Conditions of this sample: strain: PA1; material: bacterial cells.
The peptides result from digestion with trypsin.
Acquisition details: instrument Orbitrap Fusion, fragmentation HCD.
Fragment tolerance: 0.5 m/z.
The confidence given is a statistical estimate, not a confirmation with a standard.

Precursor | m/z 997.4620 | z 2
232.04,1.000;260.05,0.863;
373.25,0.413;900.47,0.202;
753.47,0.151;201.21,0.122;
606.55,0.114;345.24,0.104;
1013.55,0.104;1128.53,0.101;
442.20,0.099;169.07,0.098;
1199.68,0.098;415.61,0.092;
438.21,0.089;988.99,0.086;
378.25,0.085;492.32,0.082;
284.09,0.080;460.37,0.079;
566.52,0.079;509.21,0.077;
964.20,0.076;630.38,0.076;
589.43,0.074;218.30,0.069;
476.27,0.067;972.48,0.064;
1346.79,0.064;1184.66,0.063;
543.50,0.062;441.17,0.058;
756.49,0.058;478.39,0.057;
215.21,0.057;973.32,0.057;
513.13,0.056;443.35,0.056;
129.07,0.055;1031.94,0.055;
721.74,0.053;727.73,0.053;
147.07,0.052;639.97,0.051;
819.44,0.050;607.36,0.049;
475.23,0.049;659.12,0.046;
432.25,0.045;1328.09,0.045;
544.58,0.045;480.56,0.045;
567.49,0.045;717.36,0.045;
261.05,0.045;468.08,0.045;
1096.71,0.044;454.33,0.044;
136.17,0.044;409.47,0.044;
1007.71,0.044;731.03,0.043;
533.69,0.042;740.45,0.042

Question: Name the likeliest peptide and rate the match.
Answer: C(cam)VISTSFADIFFNNC(cam)AK
ID confidence: confident, 99%

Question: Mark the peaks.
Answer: 129.07: y1-H2O, 147.07: y1, 201.21: y2-NH3, 218.30: y2, 232.04: a2, 260.05: b2, 345.24: a3, 373.25: b3, 378.25: y3, 432.25: a4, 442.20: b4-H2O, 460.37: b4, 475.23: y4-NH3, 492.32: y4, 543.50: b5-H2O, 589.43: y5-NH3, 606.55: y5, 607.36: y5 iso1, 630.38: b6-H2O, 717.36: y12^2, 753.47: y6, 900.47: y7, 1013.55: y8, 1128.53: y9, 1199.68: y10, 1346.79: y11

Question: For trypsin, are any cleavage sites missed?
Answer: No missed sites.